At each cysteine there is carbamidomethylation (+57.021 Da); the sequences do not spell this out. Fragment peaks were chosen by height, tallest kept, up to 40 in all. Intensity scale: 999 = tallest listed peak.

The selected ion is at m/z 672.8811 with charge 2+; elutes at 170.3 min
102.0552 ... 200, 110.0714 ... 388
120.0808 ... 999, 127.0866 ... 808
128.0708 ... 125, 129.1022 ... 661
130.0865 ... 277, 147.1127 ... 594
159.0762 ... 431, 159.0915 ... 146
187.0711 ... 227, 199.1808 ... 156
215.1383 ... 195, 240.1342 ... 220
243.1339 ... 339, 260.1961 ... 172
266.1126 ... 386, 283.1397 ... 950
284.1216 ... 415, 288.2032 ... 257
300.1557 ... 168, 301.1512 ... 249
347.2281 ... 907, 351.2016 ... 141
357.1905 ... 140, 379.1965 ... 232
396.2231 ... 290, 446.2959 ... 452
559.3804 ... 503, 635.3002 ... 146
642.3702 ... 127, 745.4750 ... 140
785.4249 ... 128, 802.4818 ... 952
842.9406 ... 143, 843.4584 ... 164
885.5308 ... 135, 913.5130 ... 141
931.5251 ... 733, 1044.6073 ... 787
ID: [Carbamyl]-EKLEGWLVSIK
Match probability: 99%
PTMs: carbamylation on the N-terminus; Chemical formula: C62H101N15O18; Precursor error: +2.0 ppm; Intensity explained: 68%; Residues the ladder does not order: E1-K2, G5-W6
Identified fragments:
102.0552 ... 200 "immonium E", 110.0714 ... 388 "n/a"
120.0808 ... 999 "n/a", 127.0866 ... 808 "n/a"
128.0708 ... 125 "n/a", 129.1022 ... 661 "y1-H2O"
130.0865 ... 277 "y1-NH3", 147.1127 ... 594 "y1"
159.0762 ... 431 "int(EG-CO)", 159.0915 ... 146 "immonium W"
187.0711 ... 227 "int(EG)", 199.1808 ... 156 "n/a"
215.1383 ... 195 "int(LE-CO)", 240.1342 ... 220 "n/a"
243.1339 ... 339 "int(LE)", 260.1961 ... 172 "y2"
266.1126 ... 386 "n/a", 283.1397 ... 950 "b2-H2O"
284.1216 ... 415 "b2-NH3", 288.2032 ... 257 "n/a"
300.1557 ... 168 "int(LEG)", 301.1512 ... 249 "b2"
347.2281 ... 907 "y3", 351.2016 ... 141 "n/a"
357.1905 ... 140 "int(GWL)", 379.1965 ... 232 "n/a"
396.2231 ... 290 "b3-H2O", 446.2959 ... 452 "y4"
559.3804 ... 503 "y5", 635.3002 ... 146 "n/a"
642.3702 ... 127 "n/a", 745.4750 ... 140 "n/a"
785.4249 ... 128 "n/a", 802.4818 ... 952 "y7"
842.9406 ... 143 "n/a", 843.4584 ... 164 "n/a"
885.5308 ... 135 "n/a", 913.5130 ... 141 "y8-H2O"
931.5251 ... 733 "y8", 1044.6073 ... 787 "y9"

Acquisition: The sample originates from Homo sapiens. Experimental condition: strain: LoVo. Proteolysis was carried out with trypsin. Which fragmentation method? HCD.